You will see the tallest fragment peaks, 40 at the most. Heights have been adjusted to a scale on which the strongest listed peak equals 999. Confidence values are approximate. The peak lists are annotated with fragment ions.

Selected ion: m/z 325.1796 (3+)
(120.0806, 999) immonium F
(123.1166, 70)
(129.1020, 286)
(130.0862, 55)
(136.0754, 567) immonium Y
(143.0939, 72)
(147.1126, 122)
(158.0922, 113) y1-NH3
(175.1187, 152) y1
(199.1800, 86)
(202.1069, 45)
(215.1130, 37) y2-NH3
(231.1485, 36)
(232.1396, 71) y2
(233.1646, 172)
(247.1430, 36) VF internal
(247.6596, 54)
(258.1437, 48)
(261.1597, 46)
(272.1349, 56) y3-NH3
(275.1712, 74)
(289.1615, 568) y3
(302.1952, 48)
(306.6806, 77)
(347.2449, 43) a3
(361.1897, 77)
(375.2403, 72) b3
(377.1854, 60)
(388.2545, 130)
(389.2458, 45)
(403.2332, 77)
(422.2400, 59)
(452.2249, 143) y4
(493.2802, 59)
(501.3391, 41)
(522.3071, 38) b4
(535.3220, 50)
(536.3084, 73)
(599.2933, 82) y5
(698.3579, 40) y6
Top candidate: FKVFYGGR
Probability correct: 0.99
Modifications: none
Monoisotopic mass: 972.5181 Da
Order not fixed by the main ion series: F1-K2

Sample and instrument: Cleavage enzyme: trypsin. These are HCD spectra acquired on Q Exactive HF.